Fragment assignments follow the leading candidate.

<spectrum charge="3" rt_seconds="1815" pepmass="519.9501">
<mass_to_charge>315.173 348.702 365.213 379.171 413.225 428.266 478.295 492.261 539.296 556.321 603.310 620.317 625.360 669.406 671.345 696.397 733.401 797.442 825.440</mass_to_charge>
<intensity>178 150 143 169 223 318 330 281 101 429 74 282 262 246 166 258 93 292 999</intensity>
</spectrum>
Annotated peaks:
y3	379.17
y4	492.26
y5	620.32
y6	733.40
b4	478.30
b5	625.36
b6	696.40
b6(2+)	348.70
b7	825.44
b7(2+)	413.23
y4-CH4SO	428.27
y5-CH4SO	556.32
y6-CH4SO	669.41
a7	797.44
Peptide: RHAIFAEIQLGM[+15.9949]R [high]
Molecular formula: C68H112N22O18S; Neutral mass: 1556.828 Da; Order taken from the database: R1-I4, G11-R13

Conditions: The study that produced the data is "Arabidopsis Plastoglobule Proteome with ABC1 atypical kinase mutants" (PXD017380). The sample was prepared from Arabidopsis thaliana. Thylakoids pelleted from leaf homogenate; plastoglobules released by sonication and floated on sucrose, lyophilized; SDS-PAGE, lanes cut into 7 or 9 slices, in-gel trypsin digestion; label-free nano-LC-MS/MS on Q Exactive. Sample conditions: strain: Col-0; time: 2.5 weeks growth; medium: soil, 16 hour photoperiod. The protein sample was treated with trypsin for digestion. Acquisition was done on Q Exactive.